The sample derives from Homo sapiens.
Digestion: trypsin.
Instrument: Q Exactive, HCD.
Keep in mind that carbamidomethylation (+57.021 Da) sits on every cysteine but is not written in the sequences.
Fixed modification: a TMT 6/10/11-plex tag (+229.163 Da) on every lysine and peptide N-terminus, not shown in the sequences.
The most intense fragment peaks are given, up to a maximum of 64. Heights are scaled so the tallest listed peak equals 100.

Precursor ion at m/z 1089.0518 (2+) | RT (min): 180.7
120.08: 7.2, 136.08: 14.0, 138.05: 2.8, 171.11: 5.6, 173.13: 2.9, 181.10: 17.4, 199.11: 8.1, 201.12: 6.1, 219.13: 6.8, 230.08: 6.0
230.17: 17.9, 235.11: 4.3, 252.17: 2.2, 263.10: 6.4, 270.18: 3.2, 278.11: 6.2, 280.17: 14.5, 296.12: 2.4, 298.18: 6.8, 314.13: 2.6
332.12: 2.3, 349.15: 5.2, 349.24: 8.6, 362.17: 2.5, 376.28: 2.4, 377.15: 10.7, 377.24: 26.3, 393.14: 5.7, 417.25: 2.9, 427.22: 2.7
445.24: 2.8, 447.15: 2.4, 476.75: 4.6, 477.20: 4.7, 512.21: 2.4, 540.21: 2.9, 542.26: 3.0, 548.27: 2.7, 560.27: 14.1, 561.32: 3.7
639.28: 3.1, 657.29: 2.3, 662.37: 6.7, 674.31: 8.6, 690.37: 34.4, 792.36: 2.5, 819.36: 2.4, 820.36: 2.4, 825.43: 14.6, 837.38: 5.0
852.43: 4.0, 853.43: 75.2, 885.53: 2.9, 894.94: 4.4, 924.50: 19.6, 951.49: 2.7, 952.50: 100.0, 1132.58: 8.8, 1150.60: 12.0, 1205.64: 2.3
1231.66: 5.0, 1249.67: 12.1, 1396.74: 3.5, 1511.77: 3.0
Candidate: FPSEYVPTVFDNYAVTV
Assignment confidence: 99%
Lower-ranked matches: none found
Mods: only the fixed ones
Theoretical neutral mass: 2176.0931 Da
Mass error: -1.9 ppm
Matched intensity: 88%
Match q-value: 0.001
Specificity: one end was not made by the enzyme
Order not fixed by the main ion series: P2-S3, P7-T8, N12-V15, T16-V17
Ion assignments: immonium F = 120.08 | immonium Y = 136.08 | internal AV = 171.11 | internal PT-H2O = 181.10 | internal PT = 199.11 | y2-H2O = 201.12 | y2 = 219.13 | internal DN = 230.08 | whole tag = 230.17 | internal YA = 235.11 | internal FD = 263.10 | internal NY = 278.11 | internal VPT-H2O = 280.17 | internal PSE-H2O = 296.12 | internal VPT = 298.18 | internal PSE = 314.13 | internal NYA = 349.15 | a1 = 349.24 | internal VFD = 362.17 | internal FDN = 377.15 | b1 = 377.24 | internal DNY = 393.14 | internal PTVF = 445.24 | internal PSEY = 477.20 | internal FDNY = 540.21 | internal PTVFD = 560.27 | b3 = 561.32 | a4 = 662.37 | internal PTVFDN = 674.31 | b4 = 690.37 | a5 = 825.43 | b5 = 853.43 | a6 = 924.50 | b6 = 952.50 | b8-H2O = 1132.58 | b8 = 1150.60 | b9-H2O = 1231.66 | b9 = 1249.67 | b10 = 1396.74 | b11 = 1511.77